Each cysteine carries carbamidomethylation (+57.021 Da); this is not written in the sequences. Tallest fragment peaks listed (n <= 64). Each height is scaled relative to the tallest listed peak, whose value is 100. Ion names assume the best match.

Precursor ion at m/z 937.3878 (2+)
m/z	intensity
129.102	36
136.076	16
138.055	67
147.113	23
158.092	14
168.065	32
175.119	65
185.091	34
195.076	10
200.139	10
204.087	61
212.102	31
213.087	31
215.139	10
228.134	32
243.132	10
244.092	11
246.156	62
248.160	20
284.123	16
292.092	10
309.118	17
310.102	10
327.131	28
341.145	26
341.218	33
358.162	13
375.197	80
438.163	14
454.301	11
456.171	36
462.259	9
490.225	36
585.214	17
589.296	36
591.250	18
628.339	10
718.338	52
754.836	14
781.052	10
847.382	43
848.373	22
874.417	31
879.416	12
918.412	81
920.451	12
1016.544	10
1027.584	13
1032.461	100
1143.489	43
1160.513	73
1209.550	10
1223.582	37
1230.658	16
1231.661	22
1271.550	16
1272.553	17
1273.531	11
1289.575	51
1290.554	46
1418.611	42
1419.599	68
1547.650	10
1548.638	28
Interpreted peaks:
- 175.12: y_1 +R
- 246.16: y_2 +A
- 375.20: y_3 +E
- 490.23: y_4 +D
- 589.30: y_5 +V
- 718.34: y_6 +E
- 847.38: y_7 +E
- 918.41: y_8 +A
- 1032.46: y_9 +N
- 1160.51: y_10 +Q
- 1289.58: y_11 +E
- 1418.61: y_12 +E
- 1547.65: y_13 +E
- 213.09: b_2 +DP
- 327.13: b_3 +N
- 456.17: b_4 +E
- 585.21: b_5 +E
- 158.09: y_1-17
- 1143.49: y_10-17
- 1271.55: y_11-18
- 1272.55: y_11-17
- 195.08: b_2-18
- 309.12: b_3-18
- 310.10: b_3-17
- 438.16: b_4-18
- 185.09: a_2
- 212.10: internal PN
- 244.09: internal NE
- 341.15: internal PNE
- 358.16: internal EEV
Possible sequences:
1. DPNEEEQNAEEVDEAR (confident)
Calculated monoisotopic mass: 1872.7610 Da; Mass error: +0.0 ppm; Bonds covered: 14 of 15; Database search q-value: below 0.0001; Protein match: Small ribosomal subunit protein uS2 (A0A3Q0KTS6); Residues: 206-221; Neutral mass: 1872.761 Da

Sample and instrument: The biological source of the sample is Schistosoma mansoni. Sample conditions: material: male posterior third (back end); time: adult, 45 days after mouse infection; sex: male. The enzyme used for digestion was trypsin.